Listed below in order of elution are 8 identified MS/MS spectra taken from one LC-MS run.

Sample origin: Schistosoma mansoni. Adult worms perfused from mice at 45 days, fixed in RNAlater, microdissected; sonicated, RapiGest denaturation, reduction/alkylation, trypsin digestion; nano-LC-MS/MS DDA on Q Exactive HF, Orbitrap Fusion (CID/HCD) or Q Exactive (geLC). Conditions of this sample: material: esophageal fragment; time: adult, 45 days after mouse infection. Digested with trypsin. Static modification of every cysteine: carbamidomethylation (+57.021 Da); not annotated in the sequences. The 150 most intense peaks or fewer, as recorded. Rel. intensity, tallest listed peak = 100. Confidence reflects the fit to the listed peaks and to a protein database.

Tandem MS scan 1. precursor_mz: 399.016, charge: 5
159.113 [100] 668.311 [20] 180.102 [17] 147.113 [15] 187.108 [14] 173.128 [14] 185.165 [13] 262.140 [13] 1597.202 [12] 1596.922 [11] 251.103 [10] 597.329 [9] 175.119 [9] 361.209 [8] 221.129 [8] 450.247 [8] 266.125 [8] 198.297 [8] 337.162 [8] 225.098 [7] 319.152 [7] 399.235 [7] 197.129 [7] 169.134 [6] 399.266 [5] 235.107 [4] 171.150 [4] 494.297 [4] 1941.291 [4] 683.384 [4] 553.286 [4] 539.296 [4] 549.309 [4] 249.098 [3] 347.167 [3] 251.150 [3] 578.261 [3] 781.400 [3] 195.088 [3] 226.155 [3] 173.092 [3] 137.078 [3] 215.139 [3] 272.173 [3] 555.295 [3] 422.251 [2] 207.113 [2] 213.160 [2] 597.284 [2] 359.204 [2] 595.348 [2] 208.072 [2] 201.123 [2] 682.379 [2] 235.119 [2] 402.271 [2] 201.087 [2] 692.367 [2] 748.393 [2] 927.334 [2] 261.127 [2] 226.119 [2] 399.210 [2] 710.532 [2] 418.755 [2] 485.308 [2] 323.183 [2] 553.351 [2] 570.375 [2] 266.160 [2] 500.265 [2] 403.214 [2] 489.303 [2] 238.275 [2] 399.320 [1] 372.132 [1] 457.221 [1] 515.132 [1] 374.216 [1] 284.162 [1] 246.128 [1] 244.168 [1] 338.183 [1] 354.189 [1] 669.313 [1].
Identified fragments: 147.11 is y1, 159.11 is a2, 187.11 is b2, 262.14 is y2, 323.18 is int. GHK, 338.18 is int. SHL, 361.21 is y3, 372.13 is int. M(ox)SH, 422.25 is int. GHKV, 489.30 is y4, 597.33 is b11^2, 683.38 is y6
Peptide candidates:
  SVVLM(ox)SHLGRPDGHKVDK (prob. 0.90)
Species: Schistosoma mansoni | Order taken from the database: S1-V2, V3-P11, G13-H14

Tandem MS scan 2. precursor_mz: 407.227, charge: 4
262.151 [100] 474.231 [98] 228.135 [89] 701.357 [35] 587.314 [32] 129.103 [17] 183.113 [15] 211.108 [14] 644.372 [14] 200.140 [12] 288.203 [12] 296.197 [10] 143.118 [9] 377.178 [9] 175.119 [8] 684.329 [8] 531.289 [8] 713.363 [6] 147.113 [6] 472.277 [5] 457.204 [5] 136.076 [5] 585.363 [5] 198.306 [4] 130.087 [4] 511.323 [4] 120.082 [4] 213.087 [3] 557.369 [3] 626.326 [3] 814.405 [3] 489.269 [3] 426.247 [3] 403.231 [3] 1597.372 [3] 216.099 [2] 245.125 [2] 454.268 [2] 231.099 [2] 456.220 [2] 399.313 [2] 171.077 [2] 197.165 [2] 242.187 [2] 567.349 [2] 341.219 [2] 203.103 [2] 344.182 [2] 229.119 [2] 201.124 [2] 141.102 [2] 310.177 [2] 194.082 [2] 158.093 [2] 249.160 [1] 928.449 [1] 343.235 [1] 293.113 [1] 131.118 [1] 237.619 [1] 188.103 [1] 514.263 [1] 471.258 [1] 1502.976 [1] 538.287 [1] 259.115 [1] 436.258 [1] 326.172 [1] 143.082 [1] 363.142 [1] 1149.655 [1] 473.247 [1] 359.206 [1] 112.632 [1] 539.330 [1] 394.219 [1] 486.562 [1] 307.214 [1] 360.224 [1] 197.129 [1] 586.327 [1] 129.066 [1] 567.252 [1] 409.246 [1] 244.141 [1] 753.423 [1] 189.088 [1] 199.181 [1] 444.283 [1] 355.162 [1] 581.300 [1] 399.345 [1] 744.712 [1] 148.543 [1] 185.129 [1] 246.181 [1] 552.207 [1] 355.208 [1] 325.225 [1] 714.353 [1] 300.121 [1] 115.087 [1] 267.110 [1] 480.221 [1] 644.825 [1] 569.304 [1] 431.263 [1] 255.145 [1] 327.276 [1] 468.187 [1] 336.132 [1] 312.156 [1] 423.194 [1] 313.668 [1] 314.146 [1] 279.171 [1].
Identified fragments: 129.10 is y1-H2O, 130.09 is y1-NH3, 147.11 is y1, 242.19 is b2, 246.18 is y2, 313.67 is y5^2, 325.23 is b3-H2O, 343.24 is b3, 360.22 is y3, 444.28 is a4, 454.27 is b4-H2O, 456.22 is y8-NH3^2, 471.26 is y4-H2O, 472.28 is b4, 489.27 is y4, 557.37 is a5, 567.35 is b5-H2O, 569.30 is y10-NH3^2, 585.36 is b5, 626.33 is y5, 713.36 is y6, 814.41 is y7, 928.45 is y8
Peptide candidates:
  KLTEIINTSHENVK (prob. 0.90)
Species: Schistosoma mansoni | Order taken from the database: K1-L2

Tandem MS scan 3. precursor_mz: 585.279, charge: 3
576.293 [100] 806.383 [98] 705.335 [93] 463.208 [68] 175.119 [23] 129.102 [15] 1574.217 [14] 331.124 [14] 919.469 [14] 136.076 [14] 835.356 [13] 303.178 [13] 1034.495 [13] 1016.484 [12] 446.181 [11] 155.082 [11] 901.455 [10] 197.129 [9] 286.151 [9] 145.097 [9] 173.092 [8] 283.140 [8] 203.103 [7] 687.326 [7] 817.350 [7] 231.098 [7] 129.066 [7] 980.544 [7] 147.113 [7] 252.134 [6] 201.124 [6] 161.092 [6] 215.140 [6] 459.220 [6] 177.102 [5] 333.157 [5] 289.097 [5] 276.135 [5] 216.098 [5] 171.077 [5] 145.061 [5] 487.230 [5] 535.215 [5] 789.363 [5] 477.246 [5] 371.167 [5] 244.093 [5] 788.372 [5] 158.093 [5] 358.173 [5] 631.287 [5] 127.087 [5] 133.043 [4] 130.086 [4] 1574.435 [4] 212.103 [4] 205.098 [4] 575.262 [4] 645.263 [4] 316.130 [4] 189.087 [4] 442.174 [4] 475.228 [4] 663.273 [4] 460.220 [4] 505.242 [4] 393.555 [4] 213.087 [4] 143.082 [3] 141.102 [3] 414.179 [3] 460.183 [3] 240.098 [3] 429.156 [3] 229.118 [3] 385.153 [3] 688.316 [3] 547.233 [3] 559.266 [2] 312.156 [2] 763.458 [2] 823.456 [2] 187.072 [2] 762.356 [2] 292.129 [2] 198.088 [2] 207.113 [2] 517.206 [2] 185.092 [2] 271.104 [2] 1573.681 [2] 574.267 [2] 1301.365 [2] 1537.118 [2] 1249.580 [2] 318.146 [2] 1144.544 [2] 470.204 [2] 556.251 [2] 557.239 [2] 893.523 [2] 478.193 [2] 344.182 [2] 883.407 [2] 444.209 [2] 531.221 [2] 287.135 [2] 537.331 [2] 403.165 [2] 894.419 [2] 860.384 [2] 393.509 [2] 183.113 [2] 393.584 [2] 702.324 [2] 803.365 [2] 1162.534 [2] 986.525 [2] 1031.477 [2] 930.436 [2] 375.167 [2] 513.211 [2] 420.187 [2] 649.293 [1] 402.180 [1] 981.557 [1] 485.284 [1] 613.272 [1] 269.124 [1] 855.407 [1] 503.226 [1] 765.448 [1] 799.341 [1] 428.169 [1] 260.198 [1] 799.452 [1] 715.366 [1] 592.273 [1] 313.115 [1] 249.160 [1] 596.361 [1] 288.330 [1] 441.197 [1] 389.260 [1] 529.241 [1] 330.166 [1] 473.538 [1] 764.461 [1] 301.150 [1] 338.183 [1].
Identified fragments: 129.07 is int. GA, 133.04 is imm. C(cam), 145.06 is int. SG, 145.10 is a2, 155.08 is b2-H2O, 158.09 is y1-NH3, 173.09 is b2, 175.12 is y1, 177.10 is int. GF-CO, 187.07 is int. AD, 197.13 is int. LT-H2O, 198.09 is int. SGA-H2O, 201.12 is int. DL-CO, 203.10 is int. TE-CO, 205.10 is int. GF, 213.09 is int. TE-H2O, 215.14 is int. LT, 216.10 is int. SGA, 229.12 is int. DL, 231.10 is int. TE, 244.09 is int. GAD, 269.12 is int. TQG-H2O, 283.14 is b3-H2O, 286.15 is y2-NH3, 287.14 is int. TQG, 289.10 is int. CQ, 292.13 is int. GFS, 301.15 is b3, 303.18 is y2, 312.16 is int. DLT-H2O, 330.17 is int. DLT, 331.12 is int. SGAD, 333.16 is int. QGF, 344.18 is int. LTE, 358.17 is b4, 385.15 is int. EIC-H2O, 402.18 is int. ICQ, 403.17 is int. EIC, 420.19 is int. QGFS, 446.18 is y3-NH3, 463.21 is y3, 477.25 is a5, 487.23 is b5-H2O, 505.24 is b5, 531.22 is int. EICQ, 559.27 is y4-NH3, 574.27 is b6-H2O, 576.29 is y4, 592.27 is b6, 631.29 is b7-H2O, 649.29 is b7, 687.33 is y5-H2O, 688.32 is y5-NH3, 702.32 is b8-H2O, 705.34 is y5, 788.37 is y6-H2O, 789.36 is y6-NH3, 806.38 is y6, 817.35 is b9-H2O, 835.36 is b9, 901.46 is y7-H2O, 919.47 is y7, 930.44 is b10-H2O, 1016.48 is y8-H2O, 1031.48 is b11-H2O, 1034.50 is y8, 1144.54 is y10-H2O, 1249.58 is y11
Peptide candidates:
  ATQGFSGADLTEICQR (prob. 0.99)
Species: Schistosoma mansoni | Order taken from the database: A1-T2

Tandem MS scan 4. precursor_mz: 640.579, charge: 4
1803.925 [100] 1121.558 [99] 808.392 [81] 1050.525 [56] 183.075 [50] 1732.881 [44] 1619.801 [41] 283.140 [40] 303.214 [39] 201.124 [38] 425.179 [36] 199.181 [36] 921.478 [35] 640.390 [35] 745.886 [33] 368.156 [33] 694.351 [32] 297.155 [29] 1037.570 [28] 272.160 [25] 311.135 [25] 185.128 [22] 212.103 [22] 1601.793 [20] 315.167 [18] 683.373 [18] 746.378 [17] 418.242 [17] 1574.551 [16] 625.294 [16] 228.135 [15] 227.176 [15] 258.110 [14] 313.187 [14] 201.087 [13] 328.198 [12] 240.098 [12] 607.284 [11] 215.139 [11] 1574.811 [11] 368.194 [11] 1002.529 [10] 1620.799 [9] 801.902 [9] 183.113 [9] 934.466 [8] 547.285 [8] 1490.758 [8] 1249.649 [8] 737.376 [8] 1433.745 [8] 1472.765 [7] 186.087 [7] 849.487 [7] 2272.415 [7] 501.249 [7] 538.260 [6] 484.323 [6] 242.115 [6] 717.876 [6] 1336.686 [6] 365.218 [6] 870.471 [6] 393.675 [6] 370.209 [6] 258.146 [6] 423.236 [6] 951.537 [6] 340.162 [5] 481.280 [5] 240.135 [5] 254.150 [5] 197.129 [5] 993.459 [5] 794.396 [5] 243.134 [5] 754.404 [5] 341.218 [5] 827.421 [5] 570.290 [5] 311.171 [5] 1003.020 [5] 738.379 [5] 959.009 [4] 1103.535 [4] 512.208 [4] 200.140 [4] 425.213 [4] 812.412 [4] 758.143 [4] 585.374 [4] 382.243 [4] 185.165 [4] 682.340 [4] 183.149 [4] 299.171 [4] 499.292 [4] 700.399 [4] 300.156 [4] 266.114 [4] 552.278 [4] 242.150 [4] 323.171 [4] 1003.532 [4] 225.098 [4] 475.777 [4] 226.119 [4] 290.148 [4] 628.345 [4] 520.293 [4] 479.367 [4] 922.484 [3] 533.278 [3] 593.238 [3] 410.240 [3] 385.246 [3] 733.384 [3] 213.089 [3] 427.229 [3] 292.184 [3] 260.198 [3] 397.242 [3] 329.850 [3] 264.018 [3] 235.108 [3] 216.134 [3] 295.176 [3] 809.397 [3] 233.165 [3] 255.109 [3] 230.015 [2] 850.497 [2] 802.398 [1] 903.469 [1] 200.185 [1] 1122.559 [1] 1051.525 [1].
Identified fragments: 183.08 is b2-H2O, 183.11 is int. LS-H2O, 185.13 is int. IA, 186.09 is int. GAG, 200.14 is int. KA, 201.09 is b2, 201.12 is int. LS, 215.14 is int. IE-CO, 216.13 is int. SK, 228.14 is int. IN, 240.10 is b3-H2O, 240.14 is int. GLS-H2O, 242.12 is int. GPS, 243.13 is int. IE, 254.15 is int. SIA-H2O, 258.11 is b3, 258.15 is int. GLS, 272.16 is int. SIA, 295.18 is int. PSK-H2O, 299.17 is int. AGGL, 300.16 is int. IEG, 303.21 is y2, 311.14 is b4-H2O, 313.19 is int. PSK, 315.17 is int. GGLS, 368.16 is b5-H2O, 370.21 is int. GPSK, 385.25 is int. LSIA, 418.24 is y3, 425.18 is b6-H2O, 538.26 is b7-H2O, 547.29 is y4, 552.28 is y9-H2O^2, 625.29 is b8-H2O, 694.35 is y5, 737.38 is y13-NH3^2, 745.89 is y13^2, 801.90 is y14-NH3^2, 802.40 is y14-NH3^2 iso1, 808.39 is y6, 809.40 is y6 iso1, 827.42 is b10, 903.47 is y7-H2O, 921.48 is y7, 922.48 is y7 iso1, 959.01 is y17^2, 1002.53 is y18^2, 1050.53 is y8, 1051.53 is y8 iso1, 1103.54 is y9-H2O, 1121.56 is y9, 1122.56 is y9 iso1, 1249.65 is y10, 1336.69 is y11, 1433.75 is y12, 1472.77 is y13-H2O, 1490.76 is y13, 1601.79 is y14-H2O, 1619.80 is y14, 1620.80 is y14 iso1, 1732.88 is y15, 1803.93 is y16
Peptide candidates:
  EAGAGGLSIAIEGPSKAEINFEDRK (prob. 0.90)
Order taken from the database: E1-A2, A4-L7, R24-K25

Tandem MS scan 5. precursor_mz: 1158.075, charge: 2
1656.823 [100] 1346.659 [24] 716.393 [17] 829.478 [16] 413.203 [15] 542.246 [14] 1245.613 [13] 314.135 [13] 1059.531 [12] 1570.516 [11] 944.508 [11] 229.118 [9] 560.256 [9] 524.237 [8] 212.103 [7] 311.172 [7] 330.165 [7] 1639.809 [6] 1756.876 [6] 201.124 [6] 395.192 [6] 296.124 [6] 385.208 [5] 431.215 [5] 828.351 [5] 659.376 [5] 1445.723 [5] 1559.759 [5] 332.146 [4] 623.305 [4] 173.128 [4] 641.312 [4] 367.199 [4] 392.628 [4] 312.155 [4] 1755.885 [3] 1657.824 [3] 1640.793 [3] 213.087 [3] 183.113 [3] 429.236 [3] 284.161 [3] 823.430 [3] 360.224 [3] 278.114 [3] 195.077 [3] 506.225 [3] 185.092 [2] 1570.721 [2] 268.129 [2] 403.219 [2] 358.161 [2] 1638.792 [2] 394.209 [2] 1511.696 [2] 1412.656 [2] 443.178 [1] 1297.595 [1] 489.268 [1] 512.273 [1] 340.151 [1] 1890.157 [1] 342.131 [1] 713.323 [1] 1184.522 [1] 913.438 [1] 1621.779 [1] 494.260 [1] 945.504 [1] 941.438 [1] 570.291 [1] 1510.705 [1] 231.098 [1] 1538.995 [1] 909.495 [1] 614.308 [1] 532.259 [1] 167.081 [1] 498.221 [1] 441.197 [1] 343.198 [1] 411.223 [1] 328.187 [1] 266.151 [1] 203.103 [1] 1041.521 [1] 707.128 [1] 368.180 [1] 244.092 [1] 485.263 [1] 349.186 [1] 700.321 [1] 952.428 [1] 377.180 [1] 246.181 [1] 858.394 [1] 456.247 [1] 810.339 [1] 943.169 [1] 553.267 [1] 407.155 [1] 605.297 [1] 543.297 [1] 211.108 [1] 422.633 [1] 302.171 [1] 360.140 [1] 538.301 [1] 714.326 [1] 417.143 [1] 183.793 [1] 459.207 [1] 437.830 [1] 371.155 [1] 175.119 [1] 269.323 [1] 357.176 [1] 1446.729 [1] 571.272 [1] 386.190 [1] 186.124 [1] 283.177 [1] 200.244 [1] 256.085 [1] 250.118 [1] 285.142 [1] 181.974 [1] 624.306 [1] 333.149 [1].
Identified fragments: 173.13 is int. TV-CO, 183.11 is int. TV-H2O, 201.12 is int. TV, 203.10 is a2, 211.11 is int. VE-H2O, 212.10 is int. PN, 213.09 is b2-H2O, 229.12 is int. VE, 231.10 is b2, 244.09 is int. EN, 246.18 is y2, 284.16 is int. TTV-H2O, 302.17 is int. TTV, 311.17 is int. VPN, 312.16 is int. TVE-H2O, 314.14 is b3-H2O, 328.19 is int. VEV, 330.17 is int. TVE, 332.15 is b3, 333.15 is b3 iso1, 343.20 is y3-NH3, 357.18 is int. LEN, 360.22 is y3, 403.22 is a4, 413.20 is b4-H2O, 417.14 is int. WDD, 429.24 is int. TVEV, 431.22 is b4, 456.25 is int. LENV, 489.27 is y4, 532.26 is a5, 542.25 is b5-H2O, 560.26 is b5, 614.31 is y11-H2O^2, 623.31 is y11^2, 641.31 is b6-H2O, 659.38 is y6, 713.32 is int. PNVTWD, 714.33 is int. PNVTWD iso1, 716.39 is y7, 829.48 is y8, 944.51 is y9, 945.50 is y9 iso1, 1041.52 is y10-H2O, 1059.53 is y10, 1245.61 is y11, 1346.66 is y12, 1445.72 is y13, 1446.73 is y13 iso1, 1559.76 is y14, 1639.81 is y15-NH3, 1656.82 is y15, 1657.82 is y15 iso1, 1755.89 is y16, 1756.88 is y16 iso1
Peptide candidates:
  ETTVEVPNVTWDDIGGLENVK (prob. 0.99)
Species: Schistosoma mansoni | Order taken from the database: E1-T2, G16-L17, V20-K21

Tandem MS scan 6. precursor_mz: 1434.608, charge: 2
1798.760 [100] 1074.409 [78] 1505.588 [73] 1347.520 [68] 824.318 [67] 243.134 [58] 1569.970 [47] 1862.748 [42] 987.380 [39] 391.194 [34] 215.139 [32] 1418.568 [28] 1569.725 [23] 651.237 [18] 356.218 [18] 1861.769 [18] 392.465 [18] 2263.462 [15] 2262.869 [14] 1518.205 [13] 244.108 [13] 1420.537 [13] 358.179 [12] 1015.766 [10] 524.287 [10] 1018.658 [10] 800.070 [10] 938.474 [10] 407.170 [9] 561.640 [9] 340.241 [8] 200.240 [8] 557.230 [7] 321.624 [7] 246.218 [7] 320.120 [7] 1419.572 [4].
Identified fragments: 215.14 is a2, 243.13 is b2, 244.11 is int. WG, 356.22 is b3, 358.18 is int. PLM(ox), 391.19 is y3, 407.17 is int. WGY, 524.29 is b4-H2O, 824.32 is y7, 987.38 is y8, 1074.41 is y9, 1347.52 is y11, 1418.57 is y12, 1419.57 is y12 iso1, 1505.59 is y13, 1798.76 is y16-CH4SO, 1862.75 is y16
Peptide candidates:
  EIIWGYEDPLM(ox)SACLSYGTCDTDR (prob. 0.90)
Species: Schistosoma mansoni | Order taken from the database: E1-I2, W4-D8, P9-M11, C14-L15, G18-D21, T22-R24

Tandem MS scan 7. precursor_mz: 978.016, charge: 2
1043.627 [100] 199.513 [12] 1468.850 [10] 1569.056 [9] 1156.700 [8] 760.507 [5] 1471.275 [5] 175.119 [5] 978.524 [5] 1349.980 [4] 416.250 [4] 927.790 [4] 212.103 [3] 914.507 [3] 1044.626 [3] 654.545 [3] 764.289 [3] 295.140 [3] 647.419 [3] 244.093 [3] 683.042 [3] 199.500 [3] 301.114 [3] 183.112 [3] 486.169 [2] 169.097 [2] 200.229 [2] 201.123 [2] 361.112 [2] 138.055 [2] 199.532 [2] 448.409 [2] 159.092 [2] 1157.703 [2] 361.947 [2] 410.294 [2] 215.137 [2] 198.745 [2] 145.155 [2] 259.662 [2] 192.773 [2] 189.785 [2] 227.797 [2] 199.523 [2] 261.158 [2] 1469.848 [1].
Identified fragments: 169.10 is int. PA, 175.12 is y1, 212.10 is int. PN, 215.14 is int. TI, 244.09 is int. DQ, 261.16 is int. FI, 301.11 is int. GDQ, 647.42 is y5, 760.51 is y6, 1043.63 is y9, 1044.63 is y9 iso1, 1156.70 is y10, 1157.70 is y10 iso1, 1468.85 is y13, 1469.85 is y13 iso1
Peptide candidates:
  EGDQGPNTIPADIVFILR (prob. 0.90)
Species: Schistosoma mansoni | Order taken from the database: E1-G5, P6-T8, P10-D12, V14-L17

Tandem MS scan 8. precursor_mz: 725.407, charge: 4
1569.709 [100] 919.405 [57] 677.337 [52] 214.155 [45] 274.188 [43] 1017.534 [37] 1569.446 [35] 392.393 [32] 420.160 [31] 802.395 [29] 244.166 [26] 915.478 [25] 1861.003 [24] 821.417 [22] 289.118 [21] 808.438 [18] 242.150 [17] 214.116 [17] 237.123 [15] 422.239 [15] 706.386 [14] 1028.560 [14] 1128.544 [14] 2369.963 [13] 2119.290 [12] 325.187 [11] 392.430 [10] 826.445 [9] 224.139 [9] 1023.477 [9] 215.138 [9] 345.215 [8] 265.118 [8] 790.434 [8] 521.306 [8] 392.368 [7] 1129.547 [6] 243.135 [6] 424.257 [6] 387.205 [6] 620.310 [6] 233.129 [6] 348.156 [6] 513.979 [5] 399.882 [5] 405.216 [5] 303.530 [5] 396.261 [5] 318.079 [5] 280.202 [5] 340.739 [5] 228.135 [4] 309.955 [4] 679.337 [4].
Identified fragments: 214.16 is a2, 224.14 is b2-H2O, 242.15 is b2, 325.19 is int. PIN, 387.21 is b3-H2O, 405.22 is b3, 422.24 is int. PPIN, 424.26 is int. PINV, 521.31 is int. PPINV, 620.31 is y5, 677.34 is y6, 790.43 is y7, 808.44 is b7-H2O, 826.45 is b7, 1028.56 is y19-NH3^2, 1861.00 is y17
Peptide candidates:
  QIYPPINVLPSLSRLMKSAIGVNMTR (prob. 0.90)
Species: Schistosoma mansoni | Order taken from the database: Q1-I2, P4-N7, V8-L9, P10-A19, V22-R26